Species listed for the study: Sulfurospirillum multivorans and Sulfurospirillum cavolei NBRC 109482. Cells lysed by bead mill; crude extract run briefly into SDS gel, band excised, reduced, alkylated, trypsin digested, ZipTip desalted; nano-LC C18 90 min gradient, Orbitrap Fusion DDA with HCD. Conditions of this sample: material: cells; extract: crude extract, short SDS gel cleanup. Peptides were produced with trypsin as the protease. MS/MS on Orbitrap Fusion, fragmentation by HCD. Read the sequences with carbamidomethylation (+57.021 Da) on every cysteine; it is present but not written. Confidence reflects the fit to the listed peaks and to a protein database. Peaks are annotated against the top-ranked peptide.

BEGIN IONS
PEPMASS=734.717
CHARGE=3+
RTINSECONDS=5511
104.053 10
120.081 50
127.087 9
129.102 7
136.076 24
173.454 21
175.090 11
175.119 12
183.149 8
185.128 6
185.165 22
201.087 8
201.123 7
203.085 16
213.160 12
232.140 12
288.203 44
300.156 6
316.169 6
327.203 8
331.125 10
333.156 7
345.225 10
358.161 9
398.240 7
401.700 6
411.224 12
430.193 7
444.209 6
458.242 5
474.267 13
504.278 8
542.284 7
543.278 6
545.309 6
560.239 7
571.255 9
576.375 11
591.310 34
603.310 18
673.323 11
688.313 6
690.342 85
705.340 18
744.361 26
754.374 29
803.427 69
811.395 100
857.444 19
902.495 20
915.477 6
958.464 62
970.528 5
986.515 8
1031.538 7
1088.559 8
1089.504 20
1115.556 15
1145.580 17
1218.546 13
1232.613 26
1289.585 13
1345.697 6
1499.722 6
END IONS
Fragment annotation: 175.119 is y1 +R, 232.140 is y2 +G, 345.225 is y3 +L, 474.267 is y4 +E, 603.310 is y5 +E, 690.342 is y6 +S, 803.427 is y7 +I, 902.495 is y8 +V, 1031.538 is y9 +E, 1088.559 is y10 +G, 1145.580 is y11 +G, 1232.613 is y12 +S, 1345.697 is y13 +I, 203.085 is b2 +AM, 316.169 is b3 +L, 560.239 is b5 +ED, 673.323 is b6 +I, 744.361 is b7 +A, 857.444 is b8 +I, 970.528 is b9 +I, 175.090 is a2, 300.156 is DIA internal, 331.125 is SGGE internal, 358.161 is LED internal, 104.053 is imm(M)
Potential peptides:
1. AMLEDIAIISGGEVISEELGR - 0.99
Elemental formula: C94H160N24O34S; Calculated mass: 2201.1249 Da; Intensity explained: 40%; Backbone bonds with an ion: 18 of 20; Order taken from the database: A1-M2, E4-D5